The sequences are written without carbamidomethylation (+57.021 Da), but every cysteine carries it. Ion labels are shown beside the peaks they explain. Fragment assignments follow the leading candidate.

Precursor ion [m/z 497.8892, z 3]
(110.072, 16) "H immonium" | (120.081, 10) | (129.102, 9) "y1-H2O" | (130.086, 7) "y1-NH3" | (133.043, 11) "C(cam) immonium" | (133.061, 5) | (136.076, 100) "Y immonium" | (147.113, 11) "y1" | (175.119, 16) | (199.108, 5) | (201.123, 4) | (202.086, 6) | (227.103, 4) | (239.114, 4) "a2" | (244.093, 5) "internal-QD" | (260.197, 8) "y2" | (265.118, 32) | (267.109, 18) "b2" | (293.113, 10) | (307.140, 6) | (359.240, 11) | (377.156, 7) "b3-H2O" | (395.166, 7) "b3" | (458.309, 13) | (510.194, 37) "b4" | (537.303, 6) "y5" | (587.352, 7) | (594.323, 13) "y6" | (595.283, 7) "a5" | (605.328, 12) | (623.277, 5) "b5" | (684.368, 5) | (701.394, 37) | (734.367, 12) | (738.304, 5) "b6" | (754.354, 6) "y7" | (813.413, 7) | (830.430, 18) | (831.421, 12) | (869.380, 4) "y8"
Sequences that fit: {"HEQDIDCGGGYLK": "99%"}
PTMs: only the fixed ones | Molecular formula: C62H94N18O23S | Calculated monoisotopic mass: 1490.6460 Da | Explained intensity: 55% | Cleavages seen: 9 of 12 | Observed mass: 1490.646 Da | Order taken from the database: H1-E2, G9-Y11

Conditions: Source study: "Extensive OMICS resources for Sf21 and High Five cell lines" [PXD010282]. The study covers Spodoptera frugiperda and Trichoplusia ni. Enzymatic digestion was performed using trypsin. Multiply charged fragments may be listed at their singly charged m/z, since the data were charge-deconvoluted.